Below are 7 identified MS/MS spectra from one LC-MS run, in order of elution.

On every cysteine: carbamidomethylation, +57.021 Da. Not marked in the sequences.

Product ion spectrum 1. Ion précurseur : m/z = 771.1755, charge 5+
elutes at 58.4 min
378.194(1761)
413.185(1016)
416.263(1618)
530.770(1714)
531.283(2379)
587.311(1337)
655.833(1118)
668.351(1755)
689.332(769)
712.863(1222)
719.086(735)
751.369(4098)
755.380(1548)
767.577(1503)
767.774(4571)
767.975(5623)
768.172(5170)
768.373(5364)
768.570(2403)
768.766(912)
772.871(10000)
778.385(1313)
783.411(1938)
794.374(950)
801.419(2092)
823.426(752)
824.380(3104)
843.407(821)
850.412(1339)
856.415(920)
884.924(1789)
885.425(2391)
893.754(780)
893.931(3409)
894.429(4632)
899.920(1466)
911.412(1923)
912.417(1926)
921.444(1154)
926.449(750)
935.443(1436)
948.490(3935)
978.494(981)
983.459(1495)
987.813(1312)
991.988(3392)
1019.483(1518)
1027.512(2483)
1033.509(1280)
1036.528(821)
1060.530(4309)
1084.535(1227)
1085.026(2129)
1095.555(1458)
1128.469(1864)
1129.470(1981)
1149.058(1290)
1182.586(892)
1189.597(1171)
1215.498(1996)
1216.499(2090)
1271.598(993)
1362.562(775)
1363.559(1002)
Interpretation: (+42.01)-AGGGGDLSTRRLNECISPVANEMNHLPAHSHDLQR
Probability: 90%
Next best: none found
Precursor mass error: +1.8 ppm | Bonds covered: 14 of 34
Ions assigned:
378.19: y6^2
416.26: y3
530.77: y9^2
531.28: y4
587.31: y10^2
655.83: y11^2
668.35: y5
689.33: y18^3
712.86: y12^2
755.38: y6
767.58: prec-18^5
767.77: prec-17^5
767.98: prec-17^5 iso1
768.17: prec-17^5 iso2
768.37: prec-17^5 iso3
778.39: y13^2
850.41: b16^2
884.92: b17-18^2
885.43: b17-17^2
893.75: b25^3
893.93: b17^2
894.43: b17^2 iso1
899.92: y15^2
926.45: y16-18^2
935.44: y16^2
991.99: b19^2
1027.51: b20^2
1033.51: y18^2
1060.53: y9
1084.54: b21^2
1149.06: b22^2
1271.60: b24^2

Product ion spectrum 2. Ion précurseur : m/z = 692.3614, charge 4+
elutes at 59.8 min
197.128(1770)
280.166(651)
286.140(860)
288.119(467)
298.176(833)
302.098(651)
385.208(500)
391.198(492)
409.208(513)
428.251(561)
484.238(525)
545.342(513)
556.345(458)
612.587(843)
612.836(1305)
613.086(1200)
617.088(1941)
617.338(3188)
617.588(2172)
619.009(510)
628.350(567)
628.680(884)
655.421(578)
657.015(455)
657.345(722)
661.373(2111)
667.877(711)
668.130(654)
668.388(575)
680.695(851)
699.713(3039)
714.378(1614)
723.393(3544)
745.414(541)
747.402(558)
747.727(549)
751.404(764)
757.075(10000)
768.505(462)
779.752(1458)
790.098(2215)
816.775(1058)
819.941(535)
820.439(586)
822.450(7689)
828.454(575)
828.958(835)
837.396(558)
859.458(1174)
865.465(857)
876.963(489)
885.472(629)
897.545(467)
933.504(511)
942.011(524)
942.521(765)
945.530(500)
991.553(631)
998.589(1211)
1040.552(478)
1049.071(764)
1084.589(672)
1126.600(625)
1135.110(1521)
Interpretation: (+43.01)-EEPVTADVINPMALRQREELREK
Probability: 99%
Next best: none found
Precursor mass error: +1.3 ppm | Bonds covered: 11 of 22
Ions assigned:
197.13: internal PV
280.17: internal PVT-18
286.14: internal ADV
288.12: internal TAD
298.18: internal PVT
302.10: b2
484.24: internal PVTAD
545.34: y4
617.09: y21^4
617.34: y21^4 iso1
617.59: y21^4 iso2
628.35: y15^3
628.68: y15^3 iso1
661.37: y16^3
699.71: y17^3
723.39: y18^3
757.08: y19^3
790.10: y20^3
819.94: y13-17^2
820.44: y13-17^2 iso1
822.45: y21^3
828.45: y13^2
828.96: y13^2 iso1
865.47: y22^3
876.96: y14-17^2
885.47: y14^2
933.50: y15-17^2
942.01: y15^2
942.52: y15^2 iso1
991.55: y16^2
1040.55: y17-17^2
1049.07: y17^2
1084.59: y18^2
1126.60: y19-17^2
1135.11: y19^2

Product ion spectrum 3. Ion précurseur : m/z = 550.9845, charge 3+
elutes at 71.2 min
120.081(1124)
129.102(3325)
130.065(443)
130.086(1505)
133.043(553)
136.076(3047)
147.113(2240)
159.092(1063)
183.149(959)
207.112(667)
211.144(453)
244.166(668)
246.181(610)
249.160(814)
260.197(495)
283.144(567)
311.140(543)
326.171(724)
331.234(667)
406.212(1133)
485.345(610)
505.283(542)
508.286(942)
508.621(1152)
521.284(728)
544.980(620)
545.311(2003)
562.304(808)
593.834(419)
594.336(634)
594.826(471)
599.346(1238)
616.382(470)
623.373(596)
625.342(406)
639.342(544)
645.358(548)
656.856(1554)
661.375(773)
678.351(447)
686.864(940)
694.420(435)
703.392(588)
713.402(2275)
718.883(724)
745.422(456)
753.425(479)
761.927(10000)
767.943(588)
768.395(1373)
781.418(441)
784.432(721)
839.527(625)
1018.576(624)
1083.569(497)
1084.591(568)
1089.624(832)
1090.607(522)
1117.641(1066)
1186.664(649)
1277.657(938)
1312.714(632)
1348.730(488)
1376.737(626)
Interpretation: KPLDLFRLYVCVK
Probability: 99%
Next best: none found
Precursor mass error: -0.6 ppm | Bonds covered: 10 of 12
Ions assigned:
120.08: imm. F
129.10: y1-18
130.09: y1-17
133.04: imm. C(cam)
136.08: imm. Y
147.11: y1
183.15: internal PL-28
211.14: internal PL
246.18: y2
326.17: internal PLD
406.21: y3
505.28: y4
508.29: y12^3
508.62: y12^3 iso1
544.98: prec-18^3
545.31: prec-17^3
599.35: y9^2
623.37: b10^2
656.86: y10^2
703.39: b11^2
713.40: y11^2
761.93: y12^2
781.42: y6
1084.59: y8
1312.71: y10

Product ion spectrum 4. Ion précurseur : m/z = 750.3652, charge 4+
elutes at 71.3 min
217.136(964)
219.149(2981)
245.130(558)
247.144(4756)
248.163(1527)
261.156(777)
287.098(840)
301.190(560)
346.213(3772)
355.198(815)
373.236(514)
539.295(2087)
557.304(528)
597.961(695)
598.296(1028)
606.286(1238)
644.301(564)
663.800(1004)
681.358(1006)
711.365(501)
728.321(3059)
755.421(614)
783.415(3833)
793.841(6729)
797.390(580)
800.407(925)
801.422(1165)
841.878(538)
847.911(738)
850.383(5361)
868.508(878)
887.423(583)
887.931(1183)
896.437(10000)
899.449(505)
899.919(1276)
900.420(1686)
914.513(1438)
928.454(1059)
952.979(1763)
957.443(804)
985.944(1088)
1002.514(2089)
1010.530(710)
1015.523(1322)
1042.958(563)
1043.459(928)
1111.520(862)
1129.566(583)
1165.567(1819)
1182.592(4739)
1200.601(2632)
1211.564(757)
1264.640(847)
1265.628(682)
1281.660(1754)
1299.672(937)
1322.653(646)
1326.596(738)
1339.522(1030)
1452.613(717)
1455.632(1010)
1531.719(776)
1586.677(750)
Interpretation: ESAIRPFINGDVIMEDFNERNSSETK
Probability: 90%
Next best: none found
Precursor mass error: +6.0 ppm | Bonds covered: 11 of 25
Ions assigned:
245.13: internal PF
248.16: y2
287.10: internal NGD
539.30: b5-18
557.30: b5
606.29: y10^2
644.30: internal PFINGD
663.80: y11^2
728.32: y12^2
783.42: b7-18
793.84: y13^2
801.42: b7
841.88: y14-17^2
850.38: y14^2
899.92: y15^2
900.42: y15^2 iso1
914.51: b8
985.94: y17^2
1042.96: y18^2
1043.46: y18^2 iso1
1182.59: b11-18
1200.60: b11
1211.56: y10
1281.66: b12-18
1299.67: b12
1326.60: y11
1455.63: y12
1586.68: y13

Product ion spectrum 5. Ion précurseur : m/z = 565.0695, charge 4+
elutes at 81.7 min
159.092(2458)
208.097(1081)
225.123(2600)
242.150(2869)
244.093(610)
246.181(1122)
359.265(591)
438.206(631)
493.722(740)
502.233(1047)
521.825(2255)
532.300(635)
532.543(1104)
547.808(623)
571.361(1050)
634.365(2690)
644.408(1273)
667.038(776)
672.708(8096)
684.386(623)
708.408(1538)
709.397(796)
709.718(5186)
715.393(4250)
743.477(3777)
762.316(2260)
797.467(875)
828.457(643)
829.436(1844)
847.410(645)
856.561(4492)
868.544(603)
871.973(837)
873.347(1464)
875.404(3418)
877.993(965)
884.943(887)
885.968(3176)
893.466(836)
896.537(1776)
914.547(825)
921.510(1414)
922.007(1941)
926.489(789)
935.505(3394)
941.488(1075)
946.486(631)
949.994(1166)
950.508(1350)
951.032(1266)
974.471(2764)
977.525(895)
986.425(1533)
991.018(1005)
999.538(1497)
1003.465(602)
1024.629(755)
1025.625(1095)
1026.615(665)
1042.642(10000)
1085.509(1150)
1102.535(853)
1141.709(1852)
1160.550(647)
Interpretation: LQDTCRTQLVWLVRELVK
Probability: 99%
Next best: none found
Precursor mass error: +3.4 ppm | Bonds covered: 12 of 17
Ions assigned:
159.09: imm. W
225.12: b2-17
242.15: b2
244.09: internal QD
246.18: y2
359.27: y3
438.21: b7^2
493.72: b8-17^2
502.23: b8^2
521.83: y8^2
571.36: y9^2
634.37: y15^3
644.41: y5
672.71: y16^3
715.39: y17^3
743.48: y6
847.41: a7
856.56: y7
875.40: b7
941.49: b15-17^2
949.99: b15^2
1003.47: b8
1024.63: y8-18
1042.64: y8
1141.71: y9

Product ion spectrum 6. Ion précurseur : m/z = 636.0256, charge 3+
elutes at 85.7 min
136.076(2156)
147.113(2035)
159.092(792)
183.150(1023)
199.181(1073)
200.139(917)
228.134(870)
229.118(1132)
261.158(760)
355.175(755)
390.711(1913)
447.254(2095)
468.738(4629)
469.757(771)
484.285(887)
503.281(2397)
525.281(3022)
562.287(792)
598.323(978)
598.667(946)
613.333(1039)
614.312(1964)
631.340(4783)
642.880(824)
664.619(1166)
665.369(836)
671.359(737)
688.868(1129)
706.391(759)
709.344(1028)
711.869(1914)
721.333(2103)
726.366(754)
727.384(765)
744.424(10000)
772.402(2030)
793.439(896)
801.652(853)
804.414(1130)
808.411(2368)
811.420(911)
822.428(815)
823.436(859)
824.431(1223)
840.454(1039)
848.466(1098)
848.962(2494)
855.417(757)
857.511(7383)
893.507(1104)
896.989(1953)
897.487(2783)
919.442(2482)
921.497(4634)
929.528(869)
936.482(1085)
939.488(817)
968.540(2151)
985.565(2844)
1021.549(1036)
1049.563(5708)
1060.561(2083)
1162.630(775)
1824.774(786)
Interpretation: LPGPRDWVQILQDQIK
Probability: 99%
Next best: none found
Precursor mass error: +4.1 ppm | Bonds covered: 9 of 15
Ions assigned:
147.11: y1
159.09: imm. W
183.15: a2
200.14: internal VQ-28
228.13: internal VQ
484.29: y8-18^2
503.28: y4
525.28: b9^2
613.33: y5-18
614.31: y5-17
631.34: y5
709.34: internal PGPRDW
744.42: y6
804.41: b7-18
822.43: b7
823.44: b7 iso1
848.47: y14^2
857.51: y7
896.99: y15^2
897.49: y15^2 iso1
921.50: b8
968.54: y8-17
985.57: y8
1049.56: b9
1162.63: b10

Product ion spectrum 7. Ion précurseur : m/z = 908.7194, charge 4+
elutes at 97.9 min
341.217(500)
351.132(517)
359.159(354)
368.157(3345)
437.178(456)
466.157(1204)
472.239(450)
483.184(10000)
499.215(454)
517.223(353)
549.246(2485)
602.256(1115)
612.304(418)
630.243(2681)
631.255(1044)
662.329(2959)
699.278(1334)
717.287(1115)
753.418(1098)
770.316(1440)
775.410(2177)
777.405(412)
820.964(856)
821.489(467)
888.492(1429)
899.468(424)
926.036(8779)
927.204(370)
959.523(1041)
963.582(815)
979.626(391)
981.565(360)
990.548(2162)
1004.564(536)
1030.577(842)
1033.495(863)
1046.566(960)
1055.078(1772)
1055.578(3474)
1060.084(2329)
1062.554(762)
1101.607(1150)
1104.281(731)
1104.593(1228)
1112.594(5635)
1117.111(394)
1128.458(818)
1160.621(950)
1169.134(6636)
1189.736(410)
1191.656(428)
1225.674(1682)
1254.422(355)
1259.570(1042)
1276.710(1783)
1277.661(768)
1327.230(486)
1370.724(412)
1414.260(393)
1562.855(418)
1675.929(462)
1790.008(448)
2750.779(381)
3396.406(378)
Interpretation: QQQDFSASSTTILDEEPIVNRGLAAALLLCQNK selected as M+1
Probability: 90%
Next best: none found
Bonds covered: 14 of 32
Ions assigned:
368.16: b3-17
483.18: b4-17
549.25: y4
630.24: b5-17
662.33: y5
717.29: b6-17
775.41: y6
820.96: y15^2
888.49: y7
926.04: y17^2
959.52: y8
981.57: y18-18^2
990.55: y18^2
1030.58: y9
1046.57: y19-17^2
1055.08: y19^2
1055.58: y19^2 iso1
1101.61: y10
1112.59: y20^2
1160.62: y21-17^2
1169.13: y21^2
1225.67: y22^2

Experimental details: Organism(s): Homo sapiens. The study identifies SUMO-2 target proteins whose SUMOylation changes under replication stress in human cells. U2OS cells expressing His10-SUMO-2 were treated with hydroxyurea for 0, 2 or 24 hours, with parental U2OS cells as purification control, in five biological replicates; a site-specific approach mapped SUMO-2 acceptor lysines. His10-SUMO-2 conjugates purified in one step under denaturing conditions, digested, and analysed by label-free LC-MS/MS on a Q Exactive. Proteolytic enzyme: trypsin. Dissociation method: HCD.